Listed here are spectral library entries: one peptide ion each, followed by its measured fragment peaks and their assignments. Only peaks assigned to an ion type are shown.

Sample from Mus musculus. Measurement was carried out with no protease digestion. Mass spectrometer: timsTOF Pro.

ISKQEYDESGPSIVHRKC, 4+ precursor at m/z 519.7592
MZ=406.216|INT=204 "y(3)"
MZ=473.231|INT=112 "int(SKQE)"
MZ=526.253|INT=128 "y(4)-NH3"
MZ=536.191|INT=123 "int(QEYD)"
MZ=543.278|INT=753 "y(4)"
MZ=586.313|INT=154 "b(5)"
MZ=625.330|INT=89 "y(5)-NH3"
MZ=642.348|INT=1000 "y(5)"
MZ=755.429|INT=474 "y(6)"
MZ=825.433|INT=102 "y(7)-NH3"
MZ=842.450|INT=825 "y(7)"
MZ=865.393|INT=151 "y(15)-H2O^2"
MZ=939.515|INT=327 "y(8)"
MZ=996.537|INT=981 "y(9)"
MZ=1083.566|INT=226 "y(10)"
MZ=1212.598|INT=445 "y(11)"
MZ=1310.620|INT=74 "y(12)-NH3"
MZ=1490.715|INT=243 "y(13)"
MZ=1601.725|INT=203 "y(14)-H2O"
MZ=1619.736|INT=298 "y(14)"
MZ=1729.759|INT=143 "y(15)-H2O"
MZ=1730.781|INT=340 "y(15)-NH3"
MZ=1747.797|INT=274 "y(15)"
MZ=1962.910|INT=400 "y(17)"
Confidence in the match: 0.99

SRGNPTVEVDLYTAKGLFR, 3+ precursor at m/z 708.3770
MZ=492.281|INT=372 "y(4)"
MZ=534.819|INT=73 "y(9)^2"
MZ=592.317|INT=95 "y(10)^2"
MZ=596.277|INT=154 "b(6)-NH3"
MZ=613.302|INT=355 "b(6)"
MZ=620.379|INT=88 "y(5)"
MZ=684.376|INT=145 "a(7)"
MZ=691.411|INT=475 "y(6)"
MZ=712.373|INT=227 "b(7)"
MZ=792.467|INT=1000 "y(7)"
MZ=813.417|INT=145 "a(8)"
MZ=841.406|INT=392 "b(8)"
MZ=892.480|INT=75 "b(17)-H2O^2"
MZ=955.529|INT=477 "y(8)"
MZ=1038.496|INT=73 "b(10)-NH3"
MZ=1068.592|INT=87 "y(9)"
MZ=1168.593|INT=100 "b(11)"
MZ=1183.626|INT=529 "y(10)"
MZ=1880.027|INT=291 "y(17)"
Confidence in the match: 0.99

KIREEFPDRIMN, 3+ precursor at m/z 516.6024
MZ=402.228|INT=127 "b(6)^2"
MZ=533.285|INT=164 "y(4)"
MZ=577.799|INT=178 "b(9)-NH3^2"
MZ=631.281|INT=132 "y(5)-NH3"
MZ=639.340|INT=271 "b(5)-NH3"
MZ=648.301|INT=440 "y(5)"
MZ=653.803|INT=230 "y(10)^2"
MZ=656.366|INT=154 "b(5)"
MZ=701.833|INT=149 "y(11)-NH3^2"
MZ=708.366|INT=200 "b(11)^2"
MZ=728.328|INT=328 "y(6)-NH3"
MZ=745.363|INT=1000 "y(6)"
MZ=775.434|INT=462 "a(6)"
MZ=786.410|INT=78 "b(6)-NH3"
MZ=803.433|INT=171 "b(6)"
MZ=892.434|INT=41 "y(7)"
MZ=1154.589|INT=58 "b(9)-NH3"
MZ=1171.605|INT=188 "b(9)"
MZ=1398.715|INT=110 "b(11)-NH3"
MZ=1419.693|INT=464 "y(11)"
MZ=1547.787|INT=180 "p"
Confidence in the match: 0.99

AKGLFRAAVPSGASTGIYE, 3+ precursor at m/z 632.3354
MZ=311.116|INT=417 "y(2)"
MZ=506.300|INT=63 "b(10)^2"
MZ=578.330|INT=121 "b(12)^2"
MZ=626.322|INT=100 "p-H2O^3"
MZ=783.947|INT=72 "b(17)-H2O^2"
MZ=792.938|INT=637 "b(17)^2"
MZ=815.485|INT=118 "b(8)"
MZ=874.464|INT=181 "b(18)^2"
MZ=914.546|INT=800 "b(9)"
MZ=1098.633|INT=118 "b(11)"
MZ=1226.692|INT=496 "b(13)"
MZ=1313.715|INT=419 "b(14)"
MZ=1378.705|INT=208 "y(14)"
MZ=1396.760|INT=230 "b(15)-H2O"
MZ=1453.772|INT=1000 "b(16)-H2O"
Confidence in the match: 0.99